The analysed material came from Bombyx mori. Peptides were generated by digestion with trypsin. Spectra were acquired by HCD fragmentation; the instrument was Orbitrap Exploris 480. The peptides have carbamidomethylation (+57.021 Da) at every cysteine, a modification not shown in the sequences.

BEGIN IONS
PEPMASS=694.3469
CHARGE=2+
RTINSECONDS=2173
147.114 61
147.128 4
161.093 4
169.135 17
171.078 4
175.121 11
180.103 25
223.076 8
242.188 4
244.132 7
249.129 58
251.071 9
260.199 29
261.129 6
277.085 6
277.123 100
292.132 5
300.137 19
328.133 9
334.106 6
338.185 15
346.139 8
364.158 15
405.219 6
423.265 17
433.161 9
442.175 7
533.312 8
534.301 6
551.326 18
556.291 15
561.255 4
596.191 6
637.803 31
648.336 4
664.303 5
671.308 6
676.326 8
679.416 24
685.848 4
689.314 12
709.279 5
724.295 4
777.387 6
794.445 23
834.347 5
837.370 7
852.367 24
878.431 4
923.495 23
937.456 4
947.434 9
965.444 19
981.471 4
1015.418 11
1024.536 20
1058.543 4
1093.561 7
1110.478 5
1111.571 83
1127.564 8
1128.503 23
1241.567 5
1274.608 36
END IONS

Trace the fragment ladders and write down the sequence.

The 2+ precursor ion, m/z 694.3469, has neutral mass 1386.679 Da.

The y ladder begins at 19.018 (water plus a proton) and is read from the C-terminus:
y1 147.114: +128.096 = K
y2 260.199: +113.085 = L/I
y3 423.265: +163.066 = Y
y4 551.326: +128.061 = Q
y5 679.416: +128.090 = K
y6 794.445: +115.029 = D
y7 923.495: +129.050 = E
y8 1024.536: +101.041 = T
y9 1111.571: +87.035 = S
y10 1274.608: +163.037 = M(+31.99)
Final y -> MH+: 113.08 = L/I

b series, reading in from the N-terminus, initial value a proton (1.007):
b2 277.123: +276.116 = a gap consistent with E + F
b3 364.158: +87.035 = S
b? 709.279: +345.121 = an unread stretch
b? 837.370: +128.091 = K
b? 965.444: +128.074 = Q
b? 1128.503: +163.059 = Y
Remaining mass between the last b ion and MH+ - H2O: 241.17 = a gap consistent with K + L/I

The spectrum is assigned to IM[+31.9898]STEDKQYLK, calculated mass 1386.670 Da. The ladders do not distinguish L from I.

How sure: 0.90
Assigned peaks:
b2 277.123
y9 1111.571
y1 147.114
a2 249.129
y10 1274.608
y10++ 637.803
y2 260.199
y5 679.416
y7 923.495
b9 1128.503
y6 794.445
y8 1024.536
b8 965.444
y4 551.326
y3 423.265
y9++ 556.291
b3 364.158
int. M[+31.9898]S 251.071
int. STED 433.161
b8-H2O 947.434
y4-H2O 533.312
int. M[+31.9898]S-CO 223.076
b3-H2O 346.139
y9-H2O 1093.561
int. DK 244.132
b7 837.370
int. QYL 405.219
y4-NH3 534.301
b10 1241.567
b9-H2O 1110.478
b6 709.279
int. QY 292.132
y2-H2O 242.188